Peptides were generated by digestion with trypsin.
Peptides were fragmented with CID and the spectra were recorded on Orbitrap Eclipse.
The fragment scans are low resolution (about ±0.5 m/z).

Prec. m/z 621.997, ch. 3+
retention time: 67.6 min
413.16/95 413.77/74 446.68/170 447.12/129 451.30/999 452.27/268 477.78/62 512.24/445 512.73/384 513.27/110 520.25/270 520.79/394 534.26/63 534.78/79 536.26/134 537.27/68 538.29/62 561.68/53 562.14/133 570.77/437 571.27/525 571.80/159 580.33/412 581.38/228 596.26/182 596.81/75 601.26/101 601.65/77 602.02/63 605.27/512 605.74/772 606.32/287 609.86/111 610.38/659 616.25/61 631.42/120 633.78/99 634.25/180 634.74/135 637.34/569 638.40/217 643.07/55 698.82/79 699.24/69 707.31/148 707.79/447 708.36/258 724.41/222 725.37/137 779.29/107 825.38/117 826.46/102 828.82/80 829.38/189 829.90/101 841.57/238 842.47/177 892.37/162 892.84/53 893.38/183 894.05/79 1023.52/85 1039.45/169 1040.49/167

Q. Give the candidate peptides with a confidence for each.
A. [TMTpro]-AC[Carbamidomethyl]GADLFTSGEK[TMTpro] (99%)

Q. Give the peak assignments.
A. 446.68 (b6²⁺), 451.30 (y1), 452.27 (y1 13C), 477.78 (y6-H2O²⁺), 520.25 (b7²⁺), 534.26 (y7-H2O²⁺), 536.26 (b2), 571.27 (b8²⁺), 580.33 (y2), 601.26 (y8²⁺), 605.27 (b9-H2O²⁺), 616.25 (prec-H2O³⁺), 637.34 (y3), 638.40 (y3 13C), 643.07 (b10²⁺), 707.79 (b11²⁺), 724.41 (y4), 725.37 (y4 13C), 779.29 (b5), 825.38 (y5), 892.37 (b6), 1039.45 (b7)

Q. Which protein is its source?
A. peptide-methionine (R)-S-oxide reductase (KY5_6259, A0A291QIC4), residues 50 to 61.

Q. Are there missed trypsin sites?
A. None were missed.